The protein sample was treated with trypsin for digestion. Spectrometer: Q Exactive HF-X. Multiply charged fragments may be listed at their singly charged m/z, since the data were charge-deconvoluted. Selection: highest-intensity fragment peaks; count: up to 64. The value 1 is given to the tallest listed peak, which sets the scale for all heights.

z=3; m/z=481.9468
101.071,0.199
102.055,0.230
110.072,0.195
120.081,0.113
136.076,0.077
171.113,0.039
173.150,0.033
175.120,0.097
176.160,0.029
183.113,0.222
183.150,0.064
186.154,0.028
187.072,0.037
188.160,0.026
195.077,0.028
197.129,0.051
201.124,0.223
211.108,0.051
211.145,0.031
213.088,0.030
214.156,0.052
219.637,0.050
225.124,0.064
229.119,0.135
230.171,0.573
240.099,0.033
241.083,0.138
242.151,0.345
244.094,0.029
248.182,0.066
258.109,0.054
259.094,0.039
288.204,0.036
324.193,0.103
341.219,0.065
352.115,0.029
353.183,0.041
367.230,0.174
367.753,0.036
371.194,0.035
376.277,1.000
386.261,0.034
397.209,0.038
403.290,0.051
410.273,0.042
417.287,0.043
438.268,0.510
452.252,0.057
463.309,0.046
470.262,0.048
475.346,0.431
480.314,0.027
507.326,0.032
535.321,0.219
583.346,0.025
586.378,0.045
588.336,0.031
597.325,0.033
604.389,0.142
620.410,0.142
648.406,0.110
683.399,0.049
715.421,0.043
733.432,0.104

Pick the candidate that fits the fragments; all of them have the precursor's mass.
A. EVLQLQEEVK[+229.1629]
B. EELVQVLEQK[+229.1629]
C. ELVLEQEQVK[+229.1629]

A, sequence EVLQLQEEVK[+229.1629]. A count of matched b and y ions gives 7 for A, 2 for B and 2 for C.

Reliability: near certain, 99%
Explained peaks:
- 376.277: y1
- 475.346: y2
- 604.389: y3
- 733.432: y4
- 229.119: b2
- 470.262: b4
- 583.346: b5
- 586.378: y3-18
- 715.421: y4-18
- 211.108: b2-18
- 324.193: b3-18
- 452.252: b4-18
- 102.055: a1
- 201.124: a2
- 341.219: internal-VLQ
- 353.183: internal-LQE-18
- 371.194: internal-LQE
- 101.071: imm. Q
- 230.171: cleaved tag